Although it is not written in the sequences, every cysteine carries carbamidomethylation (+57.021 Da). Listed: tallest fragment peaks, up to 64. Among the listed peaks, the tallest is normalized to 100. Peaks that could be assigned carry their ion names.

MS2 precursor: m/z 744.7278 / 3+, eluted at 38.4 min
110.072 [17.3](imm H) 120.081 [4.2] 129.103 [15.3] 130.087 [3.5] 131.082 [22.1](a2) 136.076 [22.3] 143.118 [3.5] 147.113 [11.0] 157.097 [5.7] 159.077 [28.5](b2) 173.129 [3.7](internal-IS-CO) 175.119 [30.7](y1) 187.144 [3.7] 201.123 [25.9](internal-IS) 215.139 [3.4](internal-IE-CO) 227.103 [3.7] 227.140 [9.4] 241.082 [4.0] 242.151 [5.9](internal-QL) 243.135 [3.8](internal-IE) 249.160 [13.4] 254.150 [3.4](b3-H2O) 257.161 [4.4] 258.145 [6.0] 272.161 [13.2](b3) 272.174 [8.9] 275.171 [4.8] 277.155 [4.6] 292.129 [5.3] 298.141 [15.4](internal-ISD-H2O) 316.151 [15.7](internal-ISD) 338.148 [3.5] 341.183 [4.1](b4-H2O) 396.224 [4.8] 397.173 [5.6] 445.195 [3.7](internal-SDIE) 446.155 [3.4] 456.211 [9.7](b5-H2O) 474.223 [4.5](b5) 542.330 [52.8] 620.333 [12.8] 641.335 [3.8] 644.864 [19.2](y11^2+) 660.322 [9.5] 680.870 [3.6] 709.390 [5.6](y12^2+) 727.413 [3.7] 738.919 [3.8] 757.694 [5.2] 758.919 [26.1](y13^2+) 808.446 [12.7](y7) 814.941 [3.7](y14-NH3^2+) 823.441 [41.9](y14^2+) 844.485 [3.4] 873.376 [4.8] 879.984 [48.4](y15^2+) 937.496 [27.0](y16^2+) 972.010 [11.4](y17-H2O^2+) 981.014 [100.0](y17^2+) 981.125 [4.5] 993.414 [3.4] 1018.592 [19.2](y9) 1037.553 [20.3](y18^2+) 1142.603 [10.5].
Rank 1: SAISDIEVENRPLPGHTQLR (prob. 99%)
PTMs: none | Elemental formula: C95H158N30O32 | Explained intensity: 67% | Bond coverage: 11 of 19 | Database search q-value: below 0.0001 | Source protein: Valine--tRNA ligase, mitochondrial (VARS2, Q5ST30) | Protein positions: 285-304 | Measured neutral mass: 2231.162 Da | Order not shown by the fragments: S1-A2, N10-R11, P12-L13, P14-L19

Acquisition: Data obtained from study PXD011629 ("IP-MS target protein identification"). The proteins were cleaved with trypsin. Fragmentation by HCD.